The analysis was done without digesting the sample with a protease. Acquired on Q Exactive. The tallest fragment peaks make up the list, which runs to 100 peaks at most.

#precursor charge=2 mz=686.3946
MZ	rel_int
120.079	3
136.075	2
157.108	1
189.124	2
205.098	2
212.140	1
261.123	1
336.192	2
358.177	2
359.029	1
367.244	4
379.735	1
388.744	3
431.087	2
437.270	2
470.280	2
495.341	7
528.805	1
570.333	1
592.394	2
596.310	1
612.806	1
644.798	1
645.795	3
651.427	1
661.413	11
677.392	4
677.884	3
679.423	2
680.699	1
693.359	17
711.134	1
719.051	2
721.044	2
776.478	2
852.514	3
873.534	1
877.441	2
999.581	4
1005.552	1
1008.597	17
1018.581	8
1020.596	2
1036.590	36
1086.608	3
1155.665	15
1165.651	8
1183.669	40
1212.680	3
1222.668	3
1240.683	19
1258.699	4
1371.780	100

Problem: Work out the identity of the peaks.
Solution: 120.079: F immonium, 136.075: Y immonium, 189.124: y2, 205.098: int FG, 261.123: int PY, 336.192: y3, 358.177: int PPY, 367.244: b3, 379.735: b7-18^2, 388.744: b7^2, 437.270: b8^2, 495.341: b4, 592.394: b5, 596.310: y5, 651.427: a6, 661.413: b6-18, 677.392: precursor-18^2, 677.884: precursor-17^2, 679.423: b6, 693.359: y6, 776.478: b7, 873.534: b8, 877.441: y8, 1005.552: y9, 1008.597: a9, 1018.581: b9-18, 1036.590: b9, 1155.665: a10, 1165.651: b10-18, 1183.669: b10, 1222.668: b11-18, 1240.683: b11, 1371.780: precursor

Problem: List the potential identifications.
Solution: RPIKPSPPYFGL
Probability correct: 99%

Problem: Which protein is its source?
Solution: CTP synthase 1 (CTPS1, P17812), residues 532 to 543.

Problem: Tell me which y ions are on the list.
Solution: y2, y3, y5, y6, y8 and y9.

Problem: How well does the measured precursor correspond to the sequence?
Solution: m/z calculated: 686.3928. Resulting error: +2.6 ppm.

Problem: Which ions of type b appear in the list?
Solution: b3, b4, b5, b6, b7, b8, b9, b10 and b11.